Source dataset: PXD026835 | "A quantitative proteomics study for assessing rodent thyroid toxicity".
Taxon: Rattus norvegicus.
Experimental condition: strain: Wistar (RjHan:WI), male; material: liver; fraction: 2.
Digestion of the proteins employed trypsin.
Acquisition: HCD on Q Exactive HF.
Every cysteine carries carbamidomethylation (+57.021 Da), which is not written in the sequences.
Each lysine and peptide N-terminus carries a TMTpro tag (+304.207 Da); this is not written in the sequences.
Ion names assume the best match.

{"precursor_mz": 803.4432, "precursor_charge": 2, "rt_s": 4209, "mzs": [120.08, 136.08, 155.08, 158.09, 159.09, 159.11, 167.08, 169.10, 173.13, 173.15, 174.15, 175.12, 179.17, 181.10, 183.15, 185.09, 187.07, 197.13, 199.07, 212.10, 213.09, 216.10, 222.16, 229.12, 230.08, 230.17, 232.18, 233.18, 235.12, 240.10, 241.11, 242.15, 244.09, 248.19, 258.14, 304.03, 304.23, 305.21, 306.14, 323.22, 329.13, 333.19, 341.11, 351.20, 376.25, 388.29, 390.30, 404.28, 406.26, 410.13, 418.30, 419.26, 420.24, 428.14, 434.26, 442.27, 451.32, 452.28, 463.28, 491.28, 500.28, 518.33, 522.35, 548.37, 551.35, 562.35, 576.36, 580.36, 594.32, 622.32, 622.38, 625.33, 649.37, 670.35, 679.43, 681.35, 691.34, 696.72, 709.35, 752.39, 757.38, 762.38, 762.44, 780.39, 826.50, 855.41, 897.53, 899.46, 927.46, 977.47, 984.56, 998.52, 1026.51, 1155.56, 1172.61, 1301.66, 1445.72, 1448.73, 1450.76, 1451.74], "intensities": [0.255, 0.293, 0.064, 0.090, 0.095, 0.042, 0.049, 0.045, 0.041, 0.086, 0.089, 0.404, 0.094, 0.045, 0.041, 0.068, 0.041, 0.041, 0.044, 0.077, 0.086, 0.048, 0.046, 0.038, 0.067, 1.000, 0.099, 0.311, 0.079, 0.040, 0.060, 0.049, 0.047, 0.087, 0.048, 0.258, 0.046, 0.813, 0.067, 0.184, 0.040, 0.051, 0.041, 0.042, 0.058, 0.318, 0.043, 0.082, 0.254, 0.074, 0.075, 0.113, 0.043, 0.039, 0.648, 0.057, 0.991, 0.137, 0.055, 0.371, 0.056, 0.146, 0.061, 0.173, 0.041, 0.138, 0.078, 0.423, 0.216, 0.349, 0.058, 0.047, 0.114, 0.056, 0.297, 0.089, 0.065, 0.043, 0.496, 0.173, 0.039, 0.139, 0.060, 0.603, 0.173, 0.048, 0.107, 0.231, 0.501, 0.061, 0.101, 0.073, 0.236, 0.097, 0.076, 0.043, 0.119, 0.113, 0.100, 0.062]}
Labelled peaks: 451.32 is y1 | 580.36 is y2 | 679.43 is y3 | 826.50 is y4 | 897.53 is y5 | 434.26 is b1 | 491.28 is b2 | 622.32 is b3 | 709.35 is b4 | 780.39 is b5 | 927.46 is b6 | 562.35 is y2-H2O | 691.34 is b4-H2O | 762.38 is b5-H2O | 406.26 is a1 | 463.28 is a2 | 594.32 is a3 | 752.39 is a5 | 899.46 is a6 | 229.12 is internal VE | 306.14 is internal SAF | 120.08 is Imm-F | 305.21 is tag ion
First choice: EGMSAFVEK
Chance of being right: 0.99
Modifications: only the fixed ones | Formula: C59[13C]14H118N12[15N]4O21S | Calculated monoisotopic mass: 1604.8729 Da | Precursor mass error: -0.7 ppm | Intensity explained: 49% | Source protein: Enoyl-CoA hydratase, mitochondrial (Echs1, P14604) | Residues: 274-282 | Organism: Rattus norvegicus | Observed mass: 1604.872 Da